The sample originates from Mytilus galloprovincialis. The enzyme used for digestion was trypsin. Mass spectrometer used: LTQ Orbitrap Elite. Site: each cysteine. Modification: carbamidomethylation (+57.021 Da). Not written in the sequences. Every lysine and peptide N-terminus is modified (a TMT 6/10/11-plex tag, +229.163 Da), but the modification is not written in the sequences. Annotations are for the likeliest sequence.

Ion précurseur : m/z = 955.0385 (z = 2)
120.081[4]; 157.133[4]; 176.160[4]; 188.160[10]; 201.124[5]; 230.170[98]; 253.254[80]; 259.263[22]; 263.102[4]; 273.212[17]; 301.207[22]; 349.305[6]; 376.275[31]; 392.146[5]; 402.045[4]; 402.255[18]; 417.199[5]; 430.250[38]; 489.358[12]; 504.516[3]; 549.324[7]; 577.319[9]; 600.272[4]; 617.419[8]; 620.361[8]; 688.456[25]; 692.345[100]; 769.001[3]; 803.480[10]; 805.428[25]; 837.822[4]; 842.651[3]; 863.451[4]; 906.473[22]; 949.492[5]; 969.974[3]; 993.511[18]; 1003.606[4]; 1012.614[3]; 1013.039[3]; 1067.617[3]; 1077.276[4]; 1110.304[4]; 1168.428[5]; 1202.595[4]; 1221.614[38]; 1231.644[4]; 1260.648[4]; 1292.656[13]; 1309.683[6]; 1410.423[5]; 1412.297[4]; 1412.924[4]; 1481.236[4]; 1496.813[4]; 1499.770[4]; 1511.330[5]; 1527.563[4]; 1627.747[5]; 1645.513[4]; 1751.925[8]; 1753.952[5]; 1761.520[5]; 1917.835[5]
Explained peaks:
ion	m/z
y1	376.275
y2	489.358
y3	617.419
y4	688.456
y5	803.480
y7	1003.606
b1	301.207
b2	430.250
b3	577.319
b4	692.345
b5	805.428
b6	906.473
b7	993.511
b9	1221.614
b10	1292.656
a1	273.212
a2	402.255
a3	549.324
SL internal	201.124
FD internal	263.102
EFD internal	392.146
DLTS internal	417.199
imm. F	120.081
whole tag	230.170
Candidates, best first:
- AEFDLTSLN[Deamidated]AQLK, very high, 99%
Formula: C80[13C]8H143N17[15N]2O27
Precursor mass error: +0.8 ppm
Explained intensity: 66%
Bond coverage: 12 of 12
Protein's organism: Mytilus galloprovincialis
Precursor neutral mass: 1908.062 Da